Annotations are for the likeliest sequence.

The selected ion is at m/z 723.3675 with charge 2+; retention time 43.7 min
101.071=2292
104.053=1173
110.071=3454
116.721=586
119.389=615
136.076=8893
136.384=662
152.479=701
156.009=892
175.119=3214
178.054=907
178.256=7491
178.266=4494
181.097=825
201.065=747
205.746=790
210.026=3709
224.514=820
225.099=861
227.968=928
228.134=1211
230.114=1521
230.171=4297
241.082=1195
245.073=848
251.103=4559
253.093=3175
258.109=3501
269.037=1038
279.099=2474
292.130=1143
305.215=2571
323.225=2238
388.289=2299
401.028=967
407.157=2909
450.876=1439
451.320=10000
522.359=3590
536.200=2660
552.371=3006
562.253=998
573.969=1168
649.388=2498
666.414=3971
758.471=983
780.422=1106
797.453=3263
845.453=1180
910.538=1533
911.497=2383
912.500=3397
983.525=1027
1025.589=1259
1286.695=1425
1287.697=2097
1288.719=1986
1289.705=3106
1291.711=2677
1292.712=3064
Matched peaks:
101.071,immonium Q
104.053,immonium M
136.076,immonium Y
251.103,a2
279.099,b2
305.215,tag ion
407.157,b3
451.320,y1
536.200,b4
552.371,y2
649.388,y3-NH3
666.414,y3
780.422,y4-NH3
797.453,y4
910.538,y5
Match: DYQELMNTK[+304.2071]
Est. probability: 99%
Molecular formula: C56[13C]7H101N13[15N]2O21S | Error: +0.8 ppm | Intensity explained: 38% | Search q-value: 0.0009 | Measured neutral mass: 1444.720 Da | Order not shown by the fragments: D1-Y2

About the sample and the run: This one is from Mus musculus. The sample: material: heart. The protein sample was treated with trypsin for digestion. Acquired on Orbitrap Fusion Lumos with HCD.